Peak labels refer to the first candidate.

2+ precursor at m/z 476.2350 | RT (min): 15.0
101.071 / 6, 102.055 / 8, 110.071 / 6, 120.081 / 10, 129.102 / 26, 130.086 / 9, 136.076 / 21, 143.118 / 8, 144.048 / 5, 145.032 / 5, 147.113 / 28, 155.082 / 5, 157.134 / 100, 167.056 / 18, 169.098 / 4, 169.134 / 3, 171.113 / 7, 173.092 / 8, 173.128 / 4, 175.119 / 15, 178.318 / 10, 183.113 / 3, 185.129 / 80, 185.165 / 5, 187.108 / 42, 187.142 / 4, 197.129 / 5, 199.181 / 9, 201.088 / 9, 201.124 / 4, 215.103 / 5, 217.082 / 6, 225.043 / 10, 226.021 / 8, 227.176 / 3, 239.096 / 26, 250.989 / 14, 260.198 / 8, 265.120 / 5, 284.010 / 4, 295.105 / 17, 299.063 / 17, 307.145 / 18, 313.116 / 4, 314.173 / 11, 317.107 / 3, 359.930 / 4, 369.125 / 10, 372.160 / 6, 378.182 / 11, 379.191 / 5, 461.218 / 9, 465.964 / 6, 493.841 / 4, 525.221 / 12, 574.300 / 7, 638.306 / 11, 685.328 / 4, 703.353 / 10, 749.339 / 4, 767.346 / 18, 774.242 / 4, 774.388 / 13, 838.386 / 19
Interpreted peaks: y1+ +K 147.11 | y2+ +C[Carbamidomethyl] 307.15 | y3+ +A 378.18 | y4+ +M[Oxidation] 525.22 | y5+ +L 638.31 | y6+ +E 767.35 | y7+ +A 838.39 | b2+ +IA 185.13 | b3+ +E 314.17 | b5+ +LM[Oxidation] 574.30 | y1-H2O+ 129.10 | y1-NH3+ 130.09 | y4-CH4SO+ 461.22 | y6-CH4SO+ 703.35 | y6-H2O+ 749.34 | y7-CH4SO+ 774.39 | a2+ 157.13 | int. AE-CO 173.09 | int. AE 201.09 | imm(E) 102.06
Best hit: IAELM[Oxidation]AC[Carbamidomethyl]K
Probability: 99%
Modified residues: oxidation on M5 and carbamidomethylation on C7; Formula: C39H70N10O13S2; Theoretical neutral mass: 950.4565 Da; Error: -1.1 ppm; Neutral mass: 950.455 Da; Stretches of unproven order: none

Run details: The sample derives from Xenopus laevis. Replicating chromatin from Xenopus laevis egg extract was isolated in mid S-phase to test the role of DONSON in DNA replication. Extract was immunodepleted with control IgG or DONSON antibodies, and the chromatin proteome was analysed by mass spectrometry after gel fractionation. Experimental condition: material: egg extract replicating chromatin; fraction: band 06. Enzyme: trypsin. Instrument of acquisition: Orbitrap Fusion Lumos.